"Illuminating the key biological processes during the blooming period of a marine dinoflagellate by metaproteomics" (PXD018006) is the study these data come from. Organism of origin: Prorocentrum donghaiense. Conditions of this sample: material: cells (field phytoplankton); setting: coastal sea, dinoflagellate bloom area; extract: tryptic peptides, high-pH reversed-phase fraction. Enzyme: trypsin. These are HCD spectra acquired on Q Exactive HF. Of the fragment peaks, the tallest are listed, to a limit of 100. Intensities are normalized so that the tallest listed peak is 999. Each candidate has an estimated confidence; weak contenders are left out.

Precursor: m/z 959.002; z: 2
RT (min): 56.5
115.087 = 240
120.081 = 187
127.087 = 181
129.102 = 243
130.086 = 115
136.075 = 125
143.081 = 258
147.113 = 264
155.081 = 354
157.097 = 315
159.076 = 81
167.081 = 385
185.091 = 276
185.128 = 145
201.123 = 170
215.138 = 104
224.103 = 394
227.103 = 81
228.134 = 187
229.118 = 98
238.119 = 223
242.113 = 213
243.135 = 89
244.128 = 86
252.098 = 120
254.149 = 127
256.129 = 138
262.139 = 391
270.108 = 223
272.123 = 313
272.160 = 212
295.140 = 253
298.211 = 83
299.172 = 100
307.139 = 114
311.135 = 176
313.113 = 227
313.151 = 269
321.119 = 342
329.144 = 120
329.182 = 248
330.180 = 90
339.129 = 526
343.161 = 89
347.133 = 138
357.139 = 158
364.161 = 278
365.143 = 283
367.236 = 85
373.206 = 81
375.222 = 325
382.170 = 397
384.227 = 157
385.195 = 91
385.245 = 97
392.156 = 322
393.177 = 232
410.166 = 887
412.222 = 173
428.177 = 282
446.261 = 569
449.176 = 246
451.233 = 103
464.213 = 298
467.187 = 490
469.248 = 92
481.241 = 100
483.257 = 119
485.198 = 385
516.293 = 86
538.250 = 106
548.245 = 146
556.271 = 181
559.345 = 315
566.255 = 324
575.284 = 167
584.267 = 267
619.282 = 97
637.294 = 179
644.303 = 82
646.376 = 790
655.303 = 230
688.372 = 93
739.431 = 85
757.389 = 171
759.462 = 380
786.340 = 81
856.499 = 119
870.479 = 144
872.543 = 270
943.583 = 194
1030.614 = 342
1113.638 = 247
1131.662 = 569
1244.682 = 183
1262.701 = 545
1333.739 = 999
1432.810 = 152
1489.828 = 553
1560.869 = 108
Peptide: DGPSAGVAMTSALLSLALDK
Posterior probability: 99%
Next best: -
Mods: none
Calculated mass: 1915.9925 Da
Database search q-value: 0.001
Source protein: Lon proteolytic domain-containing protein (PCOR1329_LOCUS40397, A0ABN9TM32)
Observed mass: 1915.989 Da
Order not fixed by the main ion series: D1-P3
Fragment assignments:
127.087,int(GP-CO)
129.102,y1-H2O+
130.086,y1-NH3+
147.113,y1+
155.081,int(GP)
157.097,int(GV)
159.076,int(SA)
167.081,int(PS-H2O)
185.091,int(PS)
185.128,int(AL)
201.123,int(LS)
228.134,int(AGV)
229.118,int(LD)
238.119,int(PSA-H2O)
242.113,a3+
244.128,y2-H2O+
252.098,b3-H2O+
254.149,int(SAL-H2O)
256.129,int(PSA)
262.139,y2+
270.108,b3+
272.160,int(SAL)
298.211,int(ALL)
299.172,int(AGVA)
313.151,int(GPSA)
329.144,a4+
339.129,b4-H2O+
357.139,b4+
373.206,int(TSAL)
375.222,y3+
385.245,int(SALL)
410.166,b5-H2O+
428.177,b5+
446.261,y4+
467.187,b6-H2O+
483.257,int(PSAGVA)
485.198,b6+
556.271,a7+
559.345,y5+
566.255,b7-H2O+
584.267,b7+
637.294,b8-H2O+
646.376,y6+
655.303,b8+
759.462,y7+
786.340,b9+
872.543,y8+
943.583,y9+
1030.614,y10+
1131.662,y11+
1244.682,y12-H2O+
1262.701,y12+
1333.739,y13+
1432.810,y14+
1489.828,y15+
1560.869,y16+